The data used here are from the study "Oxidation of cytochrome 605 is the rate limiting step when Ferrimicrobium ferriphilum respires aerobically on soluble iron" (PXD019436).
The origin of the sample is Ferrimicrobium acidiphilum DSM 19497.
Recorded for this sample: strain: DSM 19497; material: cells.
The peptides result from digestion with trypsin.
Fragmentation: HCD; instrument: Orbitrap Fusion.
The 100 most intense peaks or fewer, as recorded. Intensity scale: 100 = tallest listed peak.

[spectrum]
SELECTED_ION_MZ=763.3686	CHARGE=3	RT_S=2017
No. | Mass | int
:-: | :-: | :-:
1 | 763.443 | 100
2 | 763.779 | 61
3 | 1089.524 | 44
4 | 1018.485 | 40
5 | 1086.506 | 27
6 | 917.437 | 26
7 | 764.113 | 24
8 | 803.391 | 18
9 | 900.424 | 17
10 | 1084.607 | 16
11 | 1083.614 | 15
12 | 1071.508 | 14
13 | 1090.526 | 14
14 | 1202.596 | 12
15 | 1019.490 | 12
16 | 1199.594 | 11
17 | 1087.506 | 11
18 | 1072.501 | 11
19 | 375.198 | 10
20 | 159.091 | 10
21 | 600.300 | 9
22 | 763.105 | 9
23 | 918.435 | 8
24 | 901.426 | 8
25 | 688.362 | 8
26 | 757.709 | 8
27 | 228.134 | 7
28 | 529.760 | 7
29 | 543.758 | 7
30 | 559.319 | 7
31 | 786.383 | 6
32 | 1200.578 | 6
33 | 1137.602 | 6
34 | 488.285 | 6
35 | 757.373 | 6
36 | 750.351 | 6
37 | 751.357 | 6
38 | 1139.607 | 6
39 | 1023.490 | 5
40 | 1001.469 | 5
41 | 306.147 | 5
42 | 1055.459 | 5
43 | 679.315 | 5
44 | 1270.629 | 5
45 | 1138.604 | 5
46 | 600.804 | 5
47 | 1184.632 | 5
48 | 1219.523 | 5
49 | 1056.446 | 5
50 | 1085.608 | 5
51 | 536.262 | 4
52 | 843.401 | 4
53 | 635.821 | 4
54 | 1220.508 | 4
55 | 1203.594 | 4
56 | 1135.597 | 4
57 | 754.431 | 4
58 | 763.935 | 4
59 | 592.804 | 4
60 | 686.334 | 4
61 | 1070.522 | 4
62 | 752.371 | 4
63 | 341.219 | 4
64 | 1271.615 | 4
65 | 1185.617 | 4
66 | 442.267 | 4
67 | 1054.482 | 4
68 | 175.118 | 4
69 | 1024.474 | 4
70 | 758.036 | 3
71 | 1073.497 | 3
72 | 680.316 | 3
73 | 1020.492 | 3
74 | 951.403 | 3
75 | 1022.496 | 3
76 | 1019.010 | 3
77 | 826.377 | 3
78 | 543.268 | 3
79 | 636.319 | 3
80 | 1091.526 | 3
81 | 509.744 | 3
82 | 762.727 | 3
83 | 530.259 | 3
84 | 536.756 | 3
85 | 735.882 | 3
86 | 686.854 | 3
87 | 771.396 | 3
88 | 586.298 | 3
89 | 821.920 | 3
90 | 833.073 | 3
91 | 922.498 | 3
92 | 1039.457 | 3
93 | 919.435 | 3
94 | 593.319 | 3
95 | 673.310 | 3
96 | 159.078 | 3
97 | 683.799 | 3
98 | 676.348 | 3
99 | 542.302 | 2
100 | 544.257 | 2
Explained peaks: 175.12 is y1 +R, 375.20 is y3 +AE, 488.29 is y4 +L, 559.32 is y5 +A, 688.36 is y6 +E, 803.39 is y7 +D, 917.44 is y8 +N, 1018.49 is y9 +T, 509.74 is y9 2+, 1089.52 is y10 +A, 1202.60 is y11 +L, 673.31 is b6, 786.38 is b7 +I, 843.40 is b8 +G, 900.42 is b9 +G, 1086.51 is b10 +W, 543.76 is b10 2+, 1199.59 is b11 +L, 600.30 is b11 2+, 1270.63 is b12 +A, 635.82 is b12 2+, 686.33 is b13 2+ +T, 542.30 is y5-NH3, 1001.47 is y9-NH3, 1071.51 is y10-H2O, 536.26 is y10-H2O 2+, 536.76 is y10-NH3 2+, 592.80 is y11-H2O 2+, 826.38 is b8-NH3, 1135.60 is b11-CH4SO, 757.37 is precursor-H2O 3+, 228.13 is int. NI, 159.09 is W immonium, 544.26 is b10 2+ 13C, 600.80 is b11 2+ 13C, 636.32 is b12 2+ 13C, 757.71 is precursor-H2O 3+ 13C, 758.04 is precursor-H2O 3+ 13C2, 901.43 is b9 13C, 918.44 is y8 13C, 919.44 is y8 13C2, 1019.49 is y9 13C, 1020.49 is y9 13C2, 1087.51 is b10 13C, 1090.53 is y10 13C, 1091.53 is y10 13C2, 1203.59 is y11 13C
Assignment: KDPM[+15.9949]ANIGGWLATNDEALAER
ID confidence: 99%
PTMs: oxidation on M4 | Molecular formula: C97H154N28O34S | Share of listed intensity explained: 51% | Organism: Ferrimicrobium acidiphilum | Order taken from the database: K1-N6, A19-E20